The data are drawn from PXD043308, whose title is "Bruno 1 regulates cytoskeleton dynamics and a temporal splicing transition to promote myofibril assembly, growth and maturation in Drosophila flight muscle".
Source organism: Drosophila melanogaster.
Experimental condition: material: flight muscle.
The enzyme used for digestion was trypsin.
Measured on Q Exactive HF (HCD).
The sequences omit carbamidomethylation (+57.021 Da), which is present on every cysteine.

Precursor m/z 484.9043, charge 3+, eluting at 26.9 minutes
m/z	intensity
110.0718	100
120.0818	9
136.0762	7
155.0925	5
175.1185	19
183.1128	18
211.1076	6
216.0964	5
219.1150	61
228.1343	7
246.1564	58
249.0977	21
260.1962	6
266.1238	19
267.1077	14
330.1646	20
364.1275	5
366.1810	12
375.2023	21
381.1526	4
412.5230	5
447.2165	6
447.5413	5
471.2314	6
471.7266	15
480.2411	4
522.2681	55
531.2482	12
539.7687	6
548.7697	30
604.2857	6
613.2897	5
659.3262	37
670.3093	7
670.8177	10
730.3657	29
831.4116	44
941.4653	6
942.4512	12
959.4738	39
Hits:
1. INEHQTAHFEAR | 99%
Formula: C62H93N21O20; Mass error: +0.3 ppm; Share of listed intensity explained: 83%; Bonds covered: 11 of 11; Organism: Drosophila melanogaster; Neutral mass: 1451.691 Da; Order taken from the database: none
Peaks accounted for:
110.07  imm(H)
246.16  y2
522.27  y4
831.41  y7
959.47  y8
659.33  y5
548.77  y9²⁺
730.37  y6
375.20  y3
249.10  EH-H2O internal
330.16  y5²⁺
175.12  y1
266.12  HQ internal
471.73  y8-NH3²⁺
267.11  EH internal
531.25  b9-NH3²⁺
942.45  y8-NH3
366.18  y9³⁺
120.08  imm(F)
670.31  y11²⁺
228.13  b2
604.29  b10²⁺
211.11  b2-NH3
471.23  y8-H2O²⁺
539.77  y9-H2O²⁺
941.47  y8-H2O
613.29  y10²⁺
480.24  y8²⁺
381.15  NEH internal